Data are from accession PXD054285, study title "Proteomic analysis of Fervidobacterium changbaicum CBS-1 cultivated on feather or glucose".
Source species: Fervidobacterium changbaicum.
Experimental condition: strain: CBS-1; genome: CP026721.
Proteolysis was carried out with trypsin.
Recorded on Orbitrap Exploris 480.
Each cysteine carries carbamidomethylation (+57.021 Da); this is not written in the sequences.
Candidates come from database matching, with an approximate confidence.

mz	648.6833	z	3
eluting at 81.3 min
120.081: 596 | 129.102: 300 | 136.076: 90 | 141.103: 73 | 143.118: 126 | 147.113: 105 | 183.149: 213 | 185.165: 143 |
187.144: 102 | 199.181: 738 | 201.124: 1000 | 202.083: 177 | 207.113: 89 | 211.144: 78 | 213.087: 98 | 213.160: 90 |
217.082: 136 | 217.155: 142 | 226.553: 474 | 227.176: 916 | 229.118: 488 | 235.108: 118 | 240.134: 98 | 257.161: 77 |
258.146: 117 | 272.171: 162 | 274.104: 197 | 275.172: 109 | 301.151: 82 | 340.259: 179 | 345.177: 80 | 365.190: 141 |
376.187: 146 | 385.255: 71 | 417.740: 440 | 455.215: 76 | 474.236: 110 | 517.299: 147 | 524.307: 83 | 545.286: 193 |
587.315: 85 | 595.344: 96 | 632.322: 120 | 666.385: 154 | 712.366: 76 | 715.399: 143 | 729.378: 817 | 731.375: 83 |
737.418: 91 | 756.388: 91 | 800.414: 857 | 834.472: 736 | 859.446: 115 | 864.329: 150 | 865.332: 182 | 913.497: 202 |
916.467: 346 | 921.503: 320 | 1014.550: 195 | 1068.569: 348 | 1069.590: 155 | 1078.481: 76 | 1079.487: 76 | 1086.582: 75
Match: LLIVTDAGM(+15.99)TIAPDLEQK
Reliability: 0.99
Other contenders: -
Molecular formula: C85H146N20O29S | Theoretical neutral mass: 1943.0285 Da | Share of listed intensity explained: 36% | Backbone bonds with an ion: 10 of 17 | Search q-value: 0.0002 | From protein: Phosphate butyryltransferase (CBS1_01035, A0ABX5QPS2) | Taxon: Fervidobacterium changbaicum | Neutral mass: 1943.028 Da | Residues whose order the peaks leave open: V4-M9, L15-E16
Annotated peaks: y1-H2O 129.10 | y1 147.11 | a2 199.18 | b2 227.18 | y2-H2O 257.16 | y2-NH3 258.15 | y2 275.17 | b3 340.26 | y6++ 365.19 | int PDLE 455.22 | y4 517.30 | y5 632.32 | y6 729.38 | y7 800.41 | y16++ 859.45 | y8 913.50 | y9 1014.55